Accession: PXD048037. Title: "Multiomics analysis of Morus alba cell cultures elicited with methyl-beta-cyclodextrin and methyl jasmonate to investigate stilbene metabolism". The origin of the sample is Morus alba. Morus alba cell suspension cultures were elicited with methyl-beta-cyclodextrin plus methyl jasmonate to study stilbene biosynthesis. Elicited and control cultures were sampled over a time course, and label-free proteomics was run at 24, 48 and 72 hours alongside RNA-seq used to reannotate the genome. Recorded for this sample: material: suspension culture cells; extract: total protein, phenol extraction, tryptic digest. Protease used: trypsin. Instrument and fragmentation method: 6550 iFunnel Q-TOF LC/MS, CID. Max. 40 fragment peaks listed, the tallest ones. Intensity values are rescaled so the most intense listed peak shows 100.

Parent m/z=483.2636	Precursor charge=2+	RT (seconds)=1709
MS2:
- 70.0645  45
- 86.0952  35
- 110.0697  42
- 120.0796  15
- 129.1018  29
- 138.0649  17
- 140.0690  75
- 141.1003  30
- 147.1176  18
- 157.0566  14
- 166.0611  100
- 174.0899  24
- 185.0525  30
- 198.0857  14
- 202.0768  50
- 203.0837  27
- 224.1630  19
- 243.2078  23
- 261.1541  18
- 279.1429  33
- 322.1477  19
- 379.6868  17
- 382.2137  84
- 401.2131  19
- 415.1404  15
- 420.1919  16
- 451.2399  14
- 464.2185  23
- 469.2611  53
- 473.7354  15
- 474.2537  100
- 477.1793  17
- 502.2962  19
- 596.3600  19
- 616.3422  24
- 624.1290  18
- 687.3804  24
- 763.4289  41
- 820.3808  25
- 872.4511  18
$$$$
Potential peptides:
  (+27.99)-HIANLAGNK - 90%
Precursor error: +3.7 ppm | Matched intensity: 38% | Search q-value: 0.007 | Protein match: phosphopyruvate hydratase (L484_001983, W9R689) | Position in protein: 138-146 | Stretches of unproven order: L5-G7, N8-K9
Fragment annotation:
| m/z | ion |
|---|---|
| 86.0952 | immonium L/I |
| 110.0697 | immonium H |
| 129.1018 | y1-H2O |
| 138.0649 | a1 |
| 166.0611 | b1 |
| 261.1541 | y2 |
| 279.1429 | b2 |
| 464.2185 | b4 |
| 474.2537 | precursor-H2O^2 |
| 502.2962 | y5 |
| 616.3422 | y6 |
| 687.3804 | y7 |